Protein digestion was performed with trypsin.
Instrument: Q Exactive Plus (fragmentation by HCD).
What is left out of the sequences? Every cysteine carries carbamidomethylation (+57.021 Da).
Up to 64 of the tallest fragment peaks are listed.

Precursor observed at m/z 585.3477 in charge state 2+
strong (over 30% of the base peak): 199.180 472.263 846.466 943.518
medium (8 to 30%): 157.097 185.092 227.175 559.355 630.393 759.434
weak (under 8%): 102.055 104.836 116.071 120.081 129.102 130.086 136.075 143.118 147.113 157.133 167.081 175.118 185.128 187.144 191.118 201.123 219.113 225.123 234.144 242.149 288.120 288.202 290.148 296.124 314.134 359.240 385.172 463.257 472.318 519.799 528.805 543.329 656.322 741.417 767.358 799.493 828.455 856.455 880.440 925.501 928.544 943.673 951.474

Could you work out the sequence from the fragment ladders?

The precursor has m/z 585.3477 and charge 2+, which gives a neutral mass of 1168.681 Da.

y ladder (C-terminus first), start = water + proton (19.018):
y1 175.118: +156.100 = R
y2 288.202: +113.084 = L/I
y3 359.240: +71.038 = A
y5 559.355: +200.115 = possibly L/I + S, or T + V
y6 630.393: +71.038 = A
y7 759.434: +129.041 = E
y8 846.466: +87.032 = S
y9 943.518: +97.052 = P
Delta (MH+ - last y): 226.17 = tentatively L/I + L/I

Together the steps give [226.17 Da]PSEA[200.115 Da]ALR, with each open stretch written as its mass. I and L are not distinguished.

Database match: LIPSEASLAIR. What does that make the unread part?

LI weighs 226.168, for the gap of 226.17.
SL weighs 200.116, for the gap of 200.115.
Total: 1168.682 Da calculated, 1168.681 Da from the precursor.

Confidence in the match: 99%
Interpreted peaks: 102.055: immonium E, 157.097: int PS-CO, 157.133: int LA-CO, 167.081: int PS-H2O, 175.118: y1, 185.092: int PS, 185.128: int LA, 199.180: a2, 201.123: int SL, 227.175: b2, 288.120: int SEA, 288.202: y2, 296.124: int PSE-H2O, 314.134: int PSE, 359.240: y3, 385.172: int PSEA, 463.257: y9-H2O(2+), 472.263: y9(2+), 519.799: y10-H2O(2+), 528.805: y10(2+), 559.355: y5, 630.393: y6, 741.417: y7-H2O, 759.434: y7, 828.455: y8-H2O, 846.466: y8, 925.501: y9-H2O, 943.518: y9